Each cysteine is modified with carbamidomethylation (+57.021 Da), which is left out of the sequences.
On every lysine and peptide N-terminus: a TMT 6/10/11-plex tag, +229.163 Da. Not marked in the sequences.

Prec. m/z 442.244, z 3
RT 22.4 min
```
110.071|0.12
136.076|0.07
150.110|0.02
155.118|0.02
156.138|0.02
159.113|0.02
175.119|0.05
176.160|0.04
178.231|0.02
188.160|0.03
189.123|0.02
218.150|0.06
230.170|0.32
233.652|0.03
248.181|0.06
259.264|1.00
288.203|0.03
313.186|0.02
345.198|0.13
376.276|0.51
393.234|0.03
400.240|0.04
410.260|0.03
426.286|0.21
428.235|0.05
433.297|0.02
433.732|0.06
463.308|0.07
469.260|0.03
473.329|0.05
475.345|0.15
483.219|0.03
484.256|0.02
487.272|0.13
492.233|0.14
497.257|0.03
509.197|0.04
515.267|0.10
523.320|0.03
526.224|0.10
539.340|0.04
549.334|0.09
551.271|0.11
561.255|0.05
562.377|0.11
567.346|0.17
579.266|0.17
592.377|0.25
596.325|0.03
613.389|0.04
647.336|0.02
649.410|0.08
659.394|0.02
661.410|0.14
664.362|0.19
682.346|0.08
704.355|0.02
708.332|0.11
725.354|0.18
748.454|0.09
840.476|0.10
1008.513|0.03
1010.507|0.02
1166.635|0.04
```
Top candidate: DM[+15.9949]SPSSVK
Probability: 99%
Chemical formula: C50[13C]8H99N11[15N]2O19S; Monoisotopic mass: 1323.7110 Da; Share of listed intensity explained: 31%; Cleavages seen: 7 of 7; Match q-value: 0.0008; Protein's organism: Bacillus subtilis; Residues the ladder does not order: none
What each peak is:
```
110.071|0.12 ?
136.076|0.07 ?
150.110|0.02 ?
155.118|0.02 ?
156.138|0.02 ?
159.113|0.02 ?
175.119|0.05 ?
176.160|0.04 ?
178.231|0.02 ?
188.160|0.03 ?
189.123|0.02 ?
218.150|0.06 ?
230.170|0.32 whole tag
233.652|0.03 ?
248.181|0.06 ?
259.264|1.00 ?
288.203|0.03 ?
313.186|0.02 ?
345.198|0.13 b1
376.276|0.51 y1
393.234|0.03 ?
400.240|0.04 ?
410.260|0.03 ?
426.286|0.21 ?
428.235|0.05 b2-CH4SO
433.297|0.02 ?
433.732|0.06 ?
463.308|0.07 ?
469.260|0.03 ?
473.329|0.05 ?
475.345|0.15 y2
483.219|0.03 ?
484.256|0.02 ?
487.272|0.13 ?
492.233|0.14 b2
497.257|0.03 ?
509.197|0.04 ?
515.267|0.10 b3-CH4SO
523.320|0.03 ?
526.224|0.10 ?
539.340|0.04 ?
549.334|0.09 ?
551.271|0.11 a3
561.255|0.05 b3-H2O
562.377|0.11 y3
567.346|0.17 ?
579.266|0.17 b3
592.377|0.25 ?
596.325|0.03 ?
613.389|0.04 ?
647.336|0.02 ?
649.410|0.08 y4
659.394|0.02 ?
661.410|0.14 ?
664.362|0.19 ?
682.346|0.08 ?
704.355|0.02 ?
708.332|0.11 ?
725.354|0.18 ?
748.454|0.09 ?
840.476|0.10 ?
1008.513|0.03 ?
1010.507|0.02 ?
1166.635|0.04 ?
```

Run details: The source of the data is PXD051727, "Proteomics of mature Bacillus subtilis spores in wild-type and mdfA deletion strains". Species: Bacillus subtilis PY79. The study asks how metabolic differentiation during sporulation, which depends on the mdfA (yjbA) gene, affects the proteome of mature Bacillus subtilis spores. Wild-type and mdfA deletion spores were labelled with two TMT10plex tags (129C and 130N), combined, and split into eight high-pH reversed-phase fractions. Conditions of this sample: strain: PY79; material: mature spores; extract: high pH reversed-phase peptide fraction; fraction: 2. The proteins underwent trypsin digestion. The instrument was Orbitrap Fusion.